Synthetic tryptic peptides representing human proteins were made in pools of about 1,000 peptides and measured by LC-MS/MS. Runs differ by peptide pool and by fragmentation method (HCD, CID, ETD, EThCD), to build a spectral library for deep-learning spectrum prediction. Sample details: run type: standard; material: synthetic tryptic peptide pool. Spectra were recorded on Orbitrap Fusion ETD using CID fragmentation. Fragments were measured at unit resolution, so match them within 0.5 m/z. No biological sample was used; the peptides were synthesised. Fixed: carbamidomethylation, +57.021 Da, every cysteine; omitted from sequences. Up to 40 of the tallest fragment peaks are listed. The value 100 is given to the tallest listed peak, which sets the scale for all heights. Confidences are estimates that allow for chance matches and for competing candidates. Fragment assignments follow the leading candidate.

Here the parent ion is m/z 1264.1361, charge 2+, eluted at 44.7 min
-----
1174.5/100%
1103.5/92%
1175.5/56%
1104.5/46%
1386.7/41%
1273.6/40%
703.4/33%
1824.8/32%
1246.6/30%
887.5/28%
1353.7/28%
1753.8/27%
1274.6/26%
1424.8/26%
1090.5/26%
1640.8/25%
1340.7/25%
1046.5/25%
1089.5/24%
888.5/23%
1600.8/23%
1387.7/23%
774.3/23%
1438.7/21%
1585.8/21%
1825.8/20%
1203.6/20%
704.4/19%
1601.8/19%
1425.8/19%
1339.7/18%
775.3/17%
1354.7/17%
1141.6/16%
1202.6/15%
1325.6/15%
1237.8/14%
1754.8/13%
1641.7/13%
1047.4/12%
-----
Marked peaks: y(8)+ = 1046.5, y(9)+ = 1103.5, y(10)+ = 1174.5, y(11)+ = 1273.6, y(12)+ = 1386.7, y(14)+ = 1600.8, b(10)+ = 1141.6, b(12)+ = 1353.7, b(13)+ = 1424.8, y(8)+ isotope = 1047.4, y(9)+ isotope = 1104.5, y(10)+ isotope = 1175.5, y(11)+ isotope = 1274.6, b(12)+ isotope = 1354.7, y(12)+ isotope = 1387.7, b(13)+ isotope = 1425.8, y(14)+ isotope = 1601.8
Assignment: LWQSGQQVTLLVAGPEVEEQCR
Reliability: 90%
Modifications: only the fixed ones; Chemical formula: C109H175N31O36S; Calculated monoisotopic mass: 2526.2537 Da; Precursor neutral mass: 2526.258 Da